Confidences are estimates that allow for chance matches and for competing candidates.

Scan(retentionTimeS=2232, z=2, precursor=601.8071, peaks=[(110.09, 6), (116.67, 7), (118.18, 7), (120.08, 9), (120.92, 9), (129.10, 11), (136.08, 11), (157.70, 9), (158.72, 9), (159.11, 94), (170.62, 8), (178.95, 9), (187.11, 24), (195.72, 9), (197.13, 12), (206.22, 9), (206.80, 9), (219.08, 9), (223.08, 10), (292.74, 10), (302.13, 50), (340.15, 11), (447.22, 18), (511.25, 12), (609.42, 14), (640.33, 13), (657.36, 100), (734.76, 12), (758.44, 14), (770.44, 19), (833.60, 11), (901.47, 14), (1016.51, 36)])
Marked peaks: {"y6": 657.36, "a2": 159.11, "b3": 302.13, "y9": 1016.51, "b2": 187.11, "y7": 770.44, "y4": 447.22, "y8": 901.47, "y6-NH3": 640.33, "int PLNAD": 511.25, "y1-H2O": 129.10}
Likeliest peptide: SVDMLPLNADK 99%
Modifications: none | Molecular formula: C51H87N13O18S | Monoisotopic mass: 1201.6013 Da | Backbone bonds with an ion: 5 of 10 | Protein match: Hemolysin (Fjoh_0419, A5FMX1) | Taxon: Flavobacterium johnsoniae | Measured neutral mass: 1201.600 Da

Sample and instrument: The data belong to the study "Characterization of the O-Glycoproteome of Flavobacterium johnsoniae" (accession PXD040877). The sample comes from Flavobacterium johnsoniae UW101. Sample conditions: strain: UW101; extract: SDS-PAGE gel bands, trypsin digest. Proteolysis was carried out with trypsin. Instrument | Orbitrap Fusion Lumos.